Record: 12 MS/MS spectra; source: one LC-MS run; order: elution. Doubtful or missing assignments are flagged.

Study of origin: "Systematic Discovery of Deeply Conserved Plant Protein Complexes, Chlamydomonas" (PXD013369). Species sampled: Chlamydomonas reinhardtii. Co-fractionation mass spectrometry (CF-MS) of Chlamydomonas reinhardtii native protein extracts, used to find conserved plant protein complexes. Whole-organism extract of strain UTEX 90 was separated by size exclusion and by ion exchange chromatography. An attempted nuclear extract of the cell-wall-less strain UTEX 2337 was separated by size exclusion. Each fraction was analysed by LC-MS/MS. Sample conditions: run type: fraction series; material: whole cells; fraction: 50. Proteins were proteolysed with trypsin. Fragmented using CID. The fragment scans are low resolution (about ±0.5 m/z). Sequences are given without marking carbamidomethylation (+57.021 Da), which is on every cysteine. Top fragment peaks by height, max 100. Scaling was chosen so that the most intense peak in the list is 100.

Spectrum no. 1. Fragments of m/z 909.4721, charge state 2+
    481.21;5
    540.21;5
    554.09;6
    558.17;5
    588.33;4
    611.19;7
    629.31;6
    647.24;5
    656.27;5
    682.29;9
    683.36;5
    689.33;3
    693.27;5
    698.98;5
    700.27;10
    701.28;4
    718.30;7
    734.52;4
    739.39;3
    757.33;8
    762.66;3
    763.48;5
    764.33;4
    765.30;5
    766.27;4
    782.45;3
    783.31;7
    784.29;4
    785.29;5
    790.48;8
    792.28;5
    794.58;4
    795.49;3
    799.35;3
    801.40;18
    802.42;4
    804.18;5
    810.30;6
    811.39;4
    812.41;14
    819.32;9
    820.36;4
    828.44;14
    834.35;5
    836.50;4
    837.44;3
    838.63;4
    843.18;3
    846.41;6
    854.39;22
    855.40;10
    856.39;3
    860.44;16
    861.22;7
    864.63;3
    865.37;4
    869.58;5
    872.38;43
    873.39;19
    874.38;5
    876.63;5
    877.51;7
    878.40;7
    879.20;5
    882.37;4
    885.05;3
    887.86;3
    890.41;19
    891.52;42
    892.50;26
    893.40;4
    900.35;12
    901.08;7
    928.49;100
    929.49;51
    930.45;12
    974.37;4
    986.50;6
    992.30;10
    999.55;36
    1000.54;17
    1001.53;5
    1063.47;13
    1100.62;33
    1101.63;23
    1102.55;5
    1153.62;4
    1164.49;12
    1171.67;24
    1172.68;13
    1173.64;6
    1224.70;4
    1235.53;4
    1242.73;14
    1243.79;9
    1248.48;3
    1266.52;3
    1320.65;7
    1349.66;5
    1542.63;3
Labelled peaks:
b7-H2O: 558.17
y6: 588.33
b8-H2O: 629.31
b8: 647.24
y7: 689.33
b9-H2O: 700.27
b9-H2O iso1: 701.28
b9: 718.30
b10-H2O: 801.40
b10-H2O iso1: 802.42
b10: 819.32
b10 iso1: 820.36
b11-H2O: 872.38
b11-H2O iso1: 873.39
b11: 890.41
p-H2O(2+): 900.35
y10: 928.49
y10 iso1: 929.49
y11: 999.55
y11 iso1: 1000.54
y12: 1100.62
y12 iso1: 1101.63
y13-H2O: 1153.62
y13: 1171.67
y13 iso1: 1172.68
y14-H2O: 1224.70
y14: 1242.73
y14 iso1: 1243.79
Peptide: TTAGSSAAATAPAATAATVAR (prob. 0.90)
Theoretical neutral mass: 1816.9279 Da; Mass error: +1.0 ppm; Explained intensity: 51%; Backbone bonds with an ion: 7 of 20; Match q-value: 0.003

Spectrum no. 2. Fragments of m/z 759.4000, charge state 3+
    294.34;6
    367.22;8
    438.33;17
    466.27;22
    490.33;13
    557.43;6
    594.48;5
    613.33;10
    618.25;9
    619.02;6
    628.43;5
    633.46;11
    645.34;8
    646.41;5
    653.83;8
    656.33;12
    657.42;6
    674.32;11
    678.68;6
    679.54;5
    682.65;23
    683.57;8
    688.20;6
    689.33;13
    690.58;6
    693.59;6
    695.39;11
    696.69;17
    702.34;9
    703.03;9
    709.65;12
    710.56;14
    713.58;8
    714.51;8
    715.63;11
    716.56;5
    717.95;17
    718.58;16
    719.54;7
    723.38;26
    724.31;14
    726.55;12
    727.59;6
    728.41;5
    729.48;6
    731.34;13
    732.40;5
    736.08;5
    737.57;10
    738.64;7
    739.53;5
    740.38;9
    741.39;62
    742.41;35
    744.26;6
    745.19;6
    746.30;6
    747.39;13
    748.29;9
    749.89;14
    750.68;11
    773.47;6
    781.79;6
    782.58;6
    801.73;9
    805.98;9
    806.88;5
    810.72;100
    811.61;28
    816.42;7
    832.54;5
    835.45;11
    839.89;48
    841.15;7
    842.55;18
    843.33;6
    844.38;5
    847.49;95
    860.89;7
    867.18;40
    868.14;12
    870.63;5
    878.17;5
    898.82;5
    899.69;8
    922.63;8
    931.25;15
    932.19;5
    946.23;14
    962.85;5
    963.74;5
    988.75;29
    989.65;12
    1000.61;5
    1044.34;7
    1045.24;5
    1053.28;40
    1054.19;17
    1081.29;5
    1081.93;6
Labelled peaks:
y13(2+): 653.83
b6: 656.33
b6 iso1: 657.42
y14(2+): 682.65
b7-H2O: 695.39
y15(2+): 717.95
y6: 737.57
y17(2+): 810.72
y7-NH3: 835.45
y18(2+): 867.18
y19(2+): 931.25
y20(2+): 988.75
y21(2+): 1053.28
Peptide: AVEDQLGQAGGAASAPDHLALRK at M+1 (prob. 0.90)
Theoretical neutral mass: 2274.1717 Da; Explained intensity: 25%; Backbone bonds with an ion: 9 of 22; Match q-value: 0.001

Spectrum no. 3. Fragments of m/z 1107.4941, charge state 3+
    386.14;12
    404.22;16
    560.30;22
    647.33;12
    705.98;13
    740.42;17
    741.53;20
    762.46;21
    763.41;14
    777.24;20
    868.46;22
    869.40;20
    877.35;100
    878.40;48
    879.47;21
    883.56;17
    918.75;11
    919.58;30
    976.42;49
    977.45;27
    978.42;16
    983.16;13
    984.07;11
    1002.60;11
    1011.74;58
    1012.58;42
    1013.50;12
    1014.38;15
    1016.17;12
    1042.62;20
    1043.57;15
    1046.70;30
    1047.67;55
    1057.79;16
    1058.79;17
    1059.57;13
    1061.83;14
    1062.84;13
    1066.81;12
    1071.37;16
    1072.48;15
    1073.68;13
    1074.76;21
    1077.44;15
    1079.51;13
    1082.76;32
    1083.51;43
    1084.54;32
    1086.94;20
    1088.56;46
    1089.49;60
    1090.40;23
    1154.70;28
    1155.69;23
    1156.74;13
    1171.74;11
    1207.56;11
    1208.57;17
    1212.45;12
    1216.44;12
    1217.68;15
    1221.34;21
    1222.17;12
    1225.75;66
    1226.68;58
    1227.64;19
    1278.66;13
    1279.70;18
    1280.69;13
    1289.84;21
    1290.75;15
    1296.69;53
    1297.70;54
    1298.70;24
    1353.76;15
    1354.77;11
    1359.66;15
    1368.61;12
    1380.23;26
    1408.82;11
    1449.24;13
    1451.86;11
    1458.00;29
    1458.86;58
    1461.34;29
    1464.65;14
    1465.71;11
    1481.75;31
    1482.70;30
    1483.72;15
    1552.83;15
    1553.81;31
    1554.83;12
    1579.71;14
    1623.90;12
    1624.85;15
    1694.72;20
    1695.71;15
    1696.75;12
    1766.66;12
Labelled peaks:
b6-H2O: 740.42
b6-NH3: 741.53
b21-H2O(2+): 1074.76
b21(2+): 1083.51
y11: 1154.70
y11 iso1: 1155.69
y12: 1225.75
y12 iso1: 1226.68
b25(2+) or y13-H2O: 1278.66
b11-H2O or y13-NH3: 1279.70
y13: 1296.69
b11: 1297.70
b11 iso1: 1298.70
y28(2+): 1359.66
y15: 1552.83
Peptide: CRERGVPN(deam)PDDDAVAGGQQAAFGVSPCSTSGR at M+1 (prob. 0.25); alternatively CRERGVPNPDDDAVAGGQQ(deam)AAFGVSPCSTSGR at M+1 (prob. 0.15); alternatively CRERGVPNPDDDAVAGGQ(deam)QAAFGVSPCSTSGR at M+1 (prob. 0.05)

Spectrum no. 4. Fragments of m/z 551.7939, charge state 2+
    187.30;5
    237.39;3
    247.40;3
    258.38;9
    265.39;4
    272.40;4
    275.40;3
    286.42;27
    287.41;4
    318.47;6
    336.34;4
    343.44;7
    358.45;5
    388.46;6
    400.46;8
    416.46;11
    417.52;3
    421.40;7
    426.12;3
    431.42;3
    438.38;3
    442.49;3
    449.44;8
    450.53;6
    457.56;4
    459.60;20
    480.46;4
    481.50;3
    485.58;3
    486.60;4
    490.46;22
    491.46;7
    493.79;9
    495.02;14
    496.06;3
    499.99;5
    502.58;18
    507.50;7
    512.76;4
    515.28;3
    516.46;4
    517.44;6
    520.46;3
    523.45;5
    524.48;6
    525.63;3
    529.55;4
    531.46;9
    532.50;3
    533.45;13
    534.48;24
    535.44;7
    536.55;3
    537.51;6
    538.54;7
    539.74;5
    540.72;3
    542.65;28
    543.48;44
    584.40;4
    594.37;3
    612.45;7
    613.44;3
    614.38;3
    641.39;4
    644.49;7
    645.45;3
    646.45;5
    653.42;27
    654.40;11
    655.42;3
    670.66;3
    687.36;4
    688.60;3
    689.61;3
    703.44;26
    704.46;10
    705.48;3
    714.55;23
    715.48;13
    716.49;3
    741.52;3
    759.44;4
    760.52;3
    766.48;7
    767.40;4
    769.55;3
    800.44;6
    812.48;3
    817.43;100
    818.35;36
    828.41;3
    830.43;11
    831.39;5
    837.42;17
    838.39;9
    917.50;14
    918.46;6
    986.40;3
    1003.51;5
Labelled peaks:
b3: 336.34
b4: 449.44
y4: 490.46
y4 iso1: 491.46
p-H2O(2+): 542.65
b5-H2O: 594.37
b5: 612.45
b5 iso1: 613.44
y5: 653.42
y5 iso1: 654.40
b6: 759.44
y6: 766.48
y6 iso1: 767.40
b7-H2O: 812.48
b7: 830.43
b7 iso1: 831.39
y7: 837.42
y7 iso1: 838.39
Peptide: YTALYFAPR at M+1 (prob. 0.98)
Theoretical neutral mass: 1100.5655 Da; Explained intensity: 21%; Backbone bonds with an ion: 6 of 8; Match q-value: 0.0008

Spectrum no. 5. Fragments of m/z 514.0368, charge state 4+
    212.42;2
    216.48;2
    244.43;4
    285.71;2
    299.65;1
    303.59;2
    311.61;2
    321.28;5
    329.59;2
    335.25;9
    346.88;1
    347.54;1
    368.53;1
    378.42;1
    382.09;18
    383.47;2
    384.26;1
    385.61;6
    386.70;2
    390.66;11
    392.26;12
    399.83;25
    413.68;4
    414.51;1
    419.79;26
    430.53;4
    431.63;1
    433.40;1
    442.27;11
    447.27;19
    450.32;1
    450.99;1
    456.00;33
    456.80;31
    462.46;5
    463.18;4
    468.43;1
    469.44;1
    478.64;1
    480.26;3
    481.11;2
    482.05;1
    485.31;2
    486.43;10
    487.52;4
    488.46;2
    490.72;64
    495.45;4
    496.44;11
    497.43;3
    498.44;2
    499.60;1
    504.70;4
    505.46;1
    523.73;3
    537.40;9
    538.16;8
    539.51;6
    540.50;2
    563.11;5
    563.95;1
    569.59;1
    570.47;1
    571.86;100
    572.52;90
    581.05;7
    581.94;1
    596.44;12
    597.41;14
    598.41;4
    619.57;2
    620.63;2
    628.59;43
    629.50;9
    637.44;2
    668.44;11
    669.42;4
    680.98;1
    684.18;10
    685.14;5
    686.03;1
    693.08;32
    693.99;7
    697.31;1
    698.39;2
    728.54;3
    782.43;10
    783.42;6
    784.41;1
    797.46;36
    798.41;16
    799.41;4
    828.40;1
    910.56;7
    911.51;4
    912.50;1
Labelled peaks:
b3: 383.47
b8(2+): 456.00
y8(2+): 490.72
b9(2+): 537.40
y9(2+): 571.86
b10(2+): 581.05
b5: 597.41
b5 iso1: 598.41
y10(2+): 628.59
b6: 668.44
b6 iso1: 669.42
y11(2+): 693.08
y12(2+): 728.54
b7: 797.46
b7 iso1: 798.41
b8: 910.56
b8 iso1: 911.51
Peptide: IRLDVAEIYSLSTYRPR at M+1 (prob. 0.99)
Theoretical neutral mass: 2051.1164 Da; Explained intensity: 45%; Backbone bonds with an ion: 7 of 16; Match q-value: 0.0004

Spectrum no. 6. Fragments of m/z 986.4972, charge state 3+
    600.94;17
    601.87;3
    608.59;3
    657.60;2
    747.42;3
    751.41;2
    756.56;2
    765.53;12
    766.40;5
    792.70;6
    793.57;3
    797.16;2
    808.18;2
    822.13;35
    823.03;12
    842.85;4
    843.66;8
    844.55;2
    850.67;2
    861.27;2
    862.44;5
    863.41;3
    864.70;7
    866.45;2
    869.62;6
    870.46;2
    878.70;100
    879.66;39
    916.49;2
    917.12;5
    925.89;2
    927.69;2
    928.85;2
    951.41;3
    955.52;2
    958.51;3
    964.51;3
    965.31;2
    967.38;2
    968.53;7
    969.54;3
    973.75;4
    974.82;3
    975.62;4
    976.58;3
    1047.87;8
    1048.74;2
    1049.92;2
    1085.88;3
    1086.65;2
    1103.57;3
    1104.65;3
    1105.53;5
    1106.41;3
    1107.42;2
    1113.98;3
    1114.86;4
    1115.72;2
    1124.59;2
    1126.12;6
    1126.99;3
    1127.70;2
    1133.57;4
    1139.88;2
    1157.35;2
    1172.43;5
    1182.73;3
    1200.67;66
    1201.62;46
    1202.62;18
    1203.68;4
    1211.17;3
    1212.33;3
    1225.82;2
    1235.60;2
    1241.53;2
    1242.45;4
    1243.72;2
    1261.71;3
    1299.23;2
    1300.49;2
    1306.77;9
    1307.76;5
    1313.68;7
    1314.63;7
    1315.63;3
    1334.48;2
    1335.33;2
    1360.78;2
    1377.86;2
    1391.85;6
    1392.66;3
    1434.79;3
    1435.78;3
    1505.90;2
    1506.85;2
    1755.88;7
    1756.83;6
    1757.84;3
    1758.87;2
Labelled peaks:
y10(2+): 600.94
y6: 747.42
b14(2+): 765.53
b15(2+): 822.13
y7: 862.44
y7 iso1: 863.41
b16(2+): 878.70
y8-NH3: 958.51
y8: 975.62
y8 iso1: 976.58
b19(2+): 1047.87
y9: 1103.57
y10: 1200.67
y10 iso1: 1201.62
b11: 1242.45
b23(2+): 1299.23
y11: 1313.68
y11 iso1: 1314.63
b16: 1755.88
b16 iso1: 1756.83
Peptide: YSHVMHISSTVTGELLPQLDSWDALR at M+2 (prob. 0.99)
Theoretical neutral mass: 2954.4596 Da; Explained intensity: 53%; Backbone bonds with an ion: 9 of 25; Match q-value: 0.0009

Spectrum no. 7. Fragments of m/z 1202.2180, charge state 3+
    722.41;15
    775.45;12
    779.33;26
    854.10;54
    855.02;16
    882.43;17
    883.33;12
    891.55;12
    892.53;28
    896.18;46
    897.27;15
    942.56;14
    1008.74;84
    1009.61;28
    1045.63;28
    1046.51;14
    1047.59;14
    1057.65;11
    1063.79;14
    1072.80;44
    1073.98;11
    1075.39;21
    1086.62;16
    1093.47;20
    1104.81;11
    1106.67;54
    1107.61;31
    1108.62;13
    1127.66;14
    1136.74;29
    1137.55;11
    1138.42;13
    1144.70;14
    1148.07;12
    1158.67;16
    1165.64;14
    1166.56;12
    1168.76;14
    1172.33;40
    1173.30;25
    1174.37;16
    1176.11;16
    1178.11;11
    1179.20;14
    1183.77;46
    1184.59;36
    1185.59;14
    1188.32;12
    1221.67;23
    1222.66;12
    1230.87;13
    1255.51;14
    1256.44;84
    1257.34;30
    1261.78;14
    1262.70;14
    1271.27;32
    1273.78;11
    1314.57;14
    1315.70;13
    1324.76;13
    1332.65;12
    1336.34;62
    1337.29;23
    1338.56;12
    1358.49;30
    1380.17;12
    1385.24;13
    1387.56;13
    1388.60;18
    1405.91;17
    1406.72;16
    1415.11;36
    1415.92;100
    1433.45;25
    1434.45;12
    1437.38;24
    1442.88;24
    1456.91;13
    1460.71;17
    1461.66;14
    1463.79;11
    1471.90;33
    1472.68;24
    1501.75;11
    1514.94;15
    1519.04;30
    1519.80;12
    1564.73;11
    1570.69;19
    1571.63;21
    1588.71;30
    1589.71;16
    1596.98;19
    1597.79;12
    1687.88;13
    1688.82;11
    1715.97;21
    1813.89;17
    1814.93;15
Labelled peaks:
y7 or b8: 775.45
y16(2+): 896.18
y18(2+): 1008.74
y19(2+): 1072.80
b11: 1093.47
y10: 1106.67
y10 iso1: 1107.61
y20(2+): 1136.74
y21(2+): 1172.33
y11: 1221.67
y11 iso1: 1222.66
y23(2+): 1256.44
b13: 1261.78
b14: 1332.65
y24(2+): 1336.34
y26(2+) or b27(2+): 1415.11
b15: 1460.71
b15 iso1: 1461.66
y27(2+): 1471.90
y14: 1564.73
b16: 1588.71
b16 iso1: 1589.71
b18: 1813.89
b18 iso1: 1814.93
Peptide: STTDGSILGTCPAAQQPQPEDDLDPFSGCLGNVR at M+1 (prob. 0.90)
Theoretical neutral mass: 3602.6253 Da; Explained intensity: 35%; Backbone bonds with an ion: 11 of 33; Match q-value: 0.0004

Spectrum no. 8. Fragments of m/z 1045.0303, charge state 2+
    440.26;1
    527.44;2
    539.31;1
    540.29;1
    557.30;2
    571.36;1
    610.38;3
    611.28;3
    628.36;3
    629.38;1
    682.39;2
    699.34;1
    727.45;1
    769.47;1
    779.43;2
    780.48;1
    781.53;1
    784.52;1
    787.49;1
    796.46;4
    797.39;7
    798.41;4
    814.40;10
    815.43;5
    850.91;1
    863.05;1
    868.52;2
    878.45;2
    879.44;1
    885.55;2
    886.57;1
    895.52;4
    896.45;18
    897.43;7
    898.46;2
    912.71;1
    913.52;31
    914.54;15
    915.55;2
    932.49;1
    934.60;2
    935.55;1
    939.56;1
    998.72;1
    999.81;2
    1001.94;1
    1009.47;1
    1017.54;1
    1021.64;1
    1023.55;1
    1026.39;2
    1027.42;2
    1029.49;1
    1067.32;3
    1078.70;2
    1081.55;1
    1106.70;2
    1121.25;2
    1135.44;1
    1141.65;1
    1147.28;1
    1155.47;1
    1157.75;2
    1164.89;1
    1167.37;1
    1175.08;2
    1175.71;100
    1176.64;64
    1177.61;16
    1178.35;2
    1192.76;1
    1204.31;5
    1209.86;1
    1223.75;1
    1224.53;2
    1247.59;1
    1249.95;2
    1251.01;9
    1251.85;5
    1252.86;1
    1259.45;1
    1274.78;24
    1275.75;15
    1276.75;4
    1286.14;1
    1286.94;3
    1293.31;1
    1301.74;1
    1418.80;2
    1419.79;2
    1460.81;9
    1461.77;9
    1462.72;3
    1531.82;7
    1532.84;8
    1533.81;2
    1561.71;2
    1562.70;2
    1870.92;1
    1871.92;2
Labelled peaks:
y5: 527.44
b5: 557.30
b6-H2O: 610.38
b6: 628.36
b6 iso1: 629.38
b7-H2O: 796.46
b7-NH3: 797.39
b7-NH3 iso1: 798.41
b7: 814.40
b7 iso1: 815.43
a8: 885.55
b8-H2O: 895.52
b8-NH3: 896.45
b8-NH3 iso1: 897.43
b8: 913.52
b8 iso1: 914.54
y8: 934.60
y8 iso1: 935.55
y11: 1175.71
y11 iso1: 1176.64
y12: 1274.78
y12 iso1: 1275.75
y13: 1460.81
y13 iso1: 1461.77
y14: 1531.82
y14 iso1: 1532.84
b14: 1561.71
b14 iso1: 1562.70
Peptide: ENVDVAWVPGSFEMPVIAK at M+1 (prob. 0.99)
Theoretical neutral mass: 2087.0398 Da; Explained intensity: 72%; Backbone bonds with an ion: 6 of 18; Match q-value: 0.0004

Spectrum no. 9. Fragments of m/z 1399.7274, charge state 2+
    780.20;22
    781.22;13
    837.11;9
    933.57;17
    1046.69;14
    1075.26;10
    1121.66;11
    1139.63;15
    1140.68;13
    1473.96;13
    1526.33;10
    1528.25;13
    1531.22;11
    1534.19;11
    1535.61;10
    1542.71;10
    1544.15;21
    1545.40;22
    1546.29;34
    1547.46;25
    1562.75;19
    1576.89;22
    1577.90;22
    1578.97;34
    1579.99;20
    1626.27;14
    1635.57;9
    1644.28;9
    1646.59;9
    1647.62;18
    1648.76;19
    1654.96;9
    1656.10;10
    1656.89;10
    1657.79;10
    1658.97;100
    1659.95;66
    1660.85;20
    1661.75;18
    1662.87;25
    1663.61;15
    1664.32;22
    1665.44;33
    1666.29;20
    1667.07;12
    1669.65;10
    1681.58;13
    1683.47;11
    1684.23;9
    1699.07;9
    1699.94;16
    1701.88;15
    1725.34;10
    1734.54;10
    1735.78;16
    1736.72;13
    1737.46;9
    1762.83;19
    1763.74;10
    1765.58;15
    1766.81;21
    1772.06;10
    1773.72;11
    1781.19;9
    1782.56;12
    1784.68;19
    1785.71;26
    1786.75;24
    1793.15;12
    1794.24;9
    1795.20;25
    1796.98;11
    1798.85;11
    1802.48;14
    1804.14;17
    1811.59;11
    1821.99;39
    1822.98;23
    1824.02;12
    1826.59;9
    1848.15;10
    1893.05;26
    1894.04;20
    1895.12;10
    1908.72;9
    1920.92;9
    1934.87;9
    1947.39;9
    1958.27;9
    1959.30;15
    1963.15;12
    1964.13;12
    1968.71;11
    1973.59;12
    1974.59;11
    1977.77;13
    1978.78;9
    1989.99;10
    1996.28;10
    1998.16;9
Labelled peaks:
y8: 933.57
y9: 1046.69
b10-H2O: 1121.66
b10: 1139.63
b10 iso1: 1140.68
y15: 1658.97
y15 iso1: 1659.95
y16: 1821.99
y16 iso1: 1822.98
y17: 1893.05
y17 iso1: 1894.04
Peptide: QGFVLTCVAYPTSDIVILTDQESKL at M+1 (prob. 0.55)

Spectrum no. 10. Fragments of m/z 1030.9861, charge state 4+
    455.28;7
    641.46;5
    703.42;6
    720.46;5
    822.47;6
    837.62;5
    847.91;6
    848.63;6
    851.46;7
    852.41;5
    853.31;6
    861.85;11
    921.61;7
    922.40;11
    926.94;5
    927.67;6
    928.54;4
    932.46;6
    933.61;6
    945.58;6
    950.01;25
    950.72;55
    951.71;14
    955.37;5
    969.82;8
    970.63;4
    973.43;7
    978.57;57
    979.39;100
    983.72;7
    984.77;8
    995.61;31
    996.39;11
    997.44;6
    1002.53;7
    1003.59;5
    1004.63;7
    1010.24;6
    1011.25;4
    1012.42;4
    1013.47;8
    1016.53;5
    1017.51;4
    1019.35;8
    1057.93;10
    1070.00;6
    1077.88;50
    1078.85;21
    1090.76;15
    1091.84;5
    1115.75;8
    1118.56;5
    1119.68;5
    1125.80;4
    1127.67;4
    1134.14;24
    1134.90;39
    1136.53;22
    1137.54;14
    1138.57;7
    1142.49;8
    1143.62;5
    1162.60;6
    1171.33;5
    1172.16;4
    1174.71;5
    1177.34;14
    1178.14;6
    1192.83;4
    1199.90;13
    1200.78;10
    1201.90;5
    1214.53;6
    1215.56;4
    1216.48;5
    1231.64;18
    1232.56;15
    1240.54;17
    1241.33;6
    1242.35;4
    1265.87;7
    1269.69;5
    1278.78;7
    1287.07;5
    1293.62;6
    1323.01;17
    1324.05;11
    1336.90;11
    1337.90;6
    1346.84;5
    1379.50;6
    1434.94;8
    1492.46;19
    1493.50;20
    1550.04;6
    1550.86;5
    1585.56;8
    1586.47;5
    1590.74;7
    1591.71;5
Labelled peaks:
a8: 922.40
y17(2+): 950.01
y18(2+): 978.57
y27(3+): 995.61
y20(2+): 1077.88
y21(2+) or y31(3+): 1134.14
b10: 1136.53
b10 iso1: 1137.54
y22(2+): 1199.90
b11-NH3: 1216.48
y24(2+): 1323.01
y27(2+): 1492.46
y13: 1493.50
b14: 1590.74
b14 iso1: 1591.71
Peptide: QDALYEMVADPEIDMMIVVGGFNSSNTSHLQEIAEHK at M+2 (prob. 0.98)
Theoretical neutral mass: 4117.9071 Da; Explained intensity: 29%; Backbone bonds with an ion: 8 of 36; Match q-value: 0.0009

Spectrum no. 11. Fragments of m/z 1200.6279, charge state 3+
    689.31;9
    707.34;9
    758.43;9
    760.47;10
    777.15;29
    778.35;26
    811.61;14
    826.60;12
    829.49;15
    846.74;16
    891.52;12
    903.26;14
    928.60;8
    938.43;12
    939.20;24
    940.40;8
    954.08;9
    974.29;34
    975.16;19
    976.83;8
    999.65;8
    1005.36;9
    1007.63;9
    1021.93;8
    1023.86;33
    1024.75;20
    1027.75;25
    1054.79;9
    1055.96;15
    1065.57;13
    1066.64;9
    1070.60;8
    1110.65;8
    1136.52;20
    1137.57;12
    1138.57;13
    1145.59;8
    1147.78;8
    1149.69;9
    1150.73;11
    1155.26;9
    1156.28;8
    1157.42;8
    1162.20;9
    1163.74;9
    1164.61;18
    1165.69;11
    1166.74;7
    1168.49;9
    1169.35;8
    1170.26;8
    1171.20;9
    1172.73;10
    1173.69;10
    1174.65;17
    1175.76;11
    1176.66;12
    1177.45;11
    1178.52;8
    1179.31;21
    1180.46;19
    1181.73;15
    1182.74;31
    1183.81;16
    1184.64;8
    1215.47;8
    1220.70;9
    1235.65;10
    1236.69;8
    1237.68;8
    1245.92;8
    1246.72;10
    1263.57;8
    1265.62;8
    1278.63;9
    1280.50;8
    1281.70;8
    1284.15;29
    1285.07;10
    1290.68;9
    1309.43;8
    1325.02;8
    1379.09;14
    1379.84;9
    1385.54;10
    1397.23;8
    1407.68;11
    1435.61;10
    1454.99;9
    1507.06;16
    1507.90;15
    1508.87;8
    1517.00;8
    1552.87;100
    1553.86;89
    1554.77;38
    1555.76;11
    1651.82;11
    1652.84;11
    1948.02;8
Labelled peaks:
y8: 758.43
y17(2+): 777.15
y18(2+): 826.60
y9: 829.49
y10: 928.60
b18(2+): 938.43
y21(2+): 954.08
b19(2+): 974.29
y11: 999.65
b20(2+): 1023.86
b9: 1065.57
b9 iso1: 1066.64
y12: 1070.60
b10: 1136.52
b10 iso1: 1137.57
b11: 1235.65
b11 iso1: 1236.69
b28(2+): 1385.54
y17: 1552.87
y17 iso1: 1553.86
y18: 1651.82
y18 iso1: 1652.84
Peptide: EFVQYVADLAVQADAALAAVPADQAAAVAAAAEAAVR at M+2 (prob. 0.70); alternatively EFVQYVADLAVQ(deam)ADAALAAVPADQAAAVAAAAEAAVR at M+1 (prob. 0.15)
Either deamidation, or the instrument picked a heavier isotope.

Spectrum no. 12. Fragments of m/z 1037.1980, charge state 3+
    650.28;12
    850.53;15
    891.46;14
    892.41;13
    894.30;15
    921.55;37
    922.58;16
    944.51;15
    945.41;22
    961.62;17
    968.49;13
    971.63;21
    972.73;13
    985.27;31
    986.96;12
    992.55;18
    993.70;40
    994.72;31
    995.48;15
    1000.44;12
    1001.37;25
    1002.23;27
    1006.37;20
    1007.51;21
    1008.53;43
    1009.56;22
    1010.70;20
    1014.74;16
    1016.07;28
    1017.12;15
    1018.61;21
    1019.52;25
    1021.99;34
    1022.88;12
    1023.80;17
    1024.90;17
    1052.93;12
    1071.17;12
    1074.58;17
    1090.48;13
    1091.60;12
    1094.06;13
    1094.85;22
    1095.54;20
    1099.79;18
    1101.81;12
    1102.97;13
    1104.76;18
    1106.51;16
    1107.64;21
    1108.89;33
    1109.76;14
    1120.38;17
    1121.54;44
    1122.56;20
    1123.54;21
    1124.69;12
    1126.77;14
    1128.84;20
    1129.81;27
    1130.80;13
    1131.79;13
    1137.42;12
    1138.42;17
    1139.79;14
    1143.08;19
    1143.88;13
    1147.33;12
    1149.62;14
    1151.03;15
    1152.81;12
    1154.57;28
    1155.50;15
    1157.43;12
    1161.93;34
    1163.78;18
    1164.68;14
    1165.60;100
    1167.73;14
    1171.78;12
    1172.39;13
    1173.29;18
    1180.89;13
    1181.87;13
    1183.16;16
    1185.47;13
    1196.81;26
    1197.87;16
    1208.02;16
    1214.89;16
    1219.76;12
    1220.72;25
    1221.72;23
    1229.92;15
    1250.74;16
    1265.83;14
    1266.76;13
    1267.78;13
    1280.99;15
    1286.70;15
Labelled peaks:
y6: 650.28
y8: 850.53
b18(2+): 894.30
y9: 921.55
y9 iso1: 922.58
b19(2+): 944.51
b20-H2O(2+): 985.27
y10: 1008.53
y11: 1121.54
y11 iso1: 1122.56
b23(2+): 1129.81
b11: 1167.73
b24(2+): 1173.29
y12: 1220.72
y12 iso1: 1221.72
b25(2+): 1229.92
Peptide: DKAHLLMSLTGGFSSAGLTVISASITSDDGR at M+2 (prob. 0.90)
Theoretical neutral mass: 3106.5605 Da; Explained intensity: 19%; Backbone bonds with an ion: 9 of 30; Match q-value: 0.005